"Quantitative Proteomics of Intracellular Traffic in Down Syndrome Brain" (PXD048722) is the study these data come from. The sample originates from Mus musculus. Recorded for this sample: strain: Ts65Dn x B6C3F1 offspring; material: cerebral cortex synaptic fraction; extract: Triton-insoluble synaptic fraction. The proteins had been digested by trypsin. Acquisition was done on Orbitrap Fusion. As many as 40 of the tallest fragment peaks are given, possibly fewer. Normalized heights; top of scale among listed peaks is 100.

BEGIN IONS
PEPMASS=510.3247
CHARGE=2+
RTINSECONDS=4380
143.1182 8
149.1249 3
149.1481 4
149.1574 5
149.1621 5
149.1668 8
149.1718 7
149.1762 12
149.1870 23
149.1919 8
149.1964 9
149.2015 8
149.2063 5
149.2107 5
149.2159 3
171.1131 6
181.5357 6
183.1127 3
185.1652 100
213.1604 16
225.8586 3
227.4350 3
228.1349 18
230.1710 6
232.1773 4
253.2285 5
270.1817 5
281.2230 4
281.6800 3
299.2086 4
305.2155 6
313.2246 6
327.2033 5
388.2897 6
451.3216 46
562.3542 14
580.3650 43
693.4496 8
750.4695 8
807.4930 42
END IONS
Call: VIGGLEK(+304.21) (95%)
Modifications: a TMTpro tag on K7
Intensity explained: 68%
Bonds covered: 5 of 6
Measured neutral mass: 1018.635 Da
Residues whose order the peaks leave open: V1-I2
Peak identities:
- 143.1182: int IG-CO
- 171.1131: int IG
- 185.1652: a2
- 213.1604: b2
- 228.1349: int IGG
- 270.1817: b3
- 299.2086: a4
- 305.2155: intact tag
- 327.2033: b4
- 451.3216: y1
- 562.3542: y2-H2O
- 580.3650: y2
- 693.4496: y3
- 750.4695: y4
- 807.4930: y5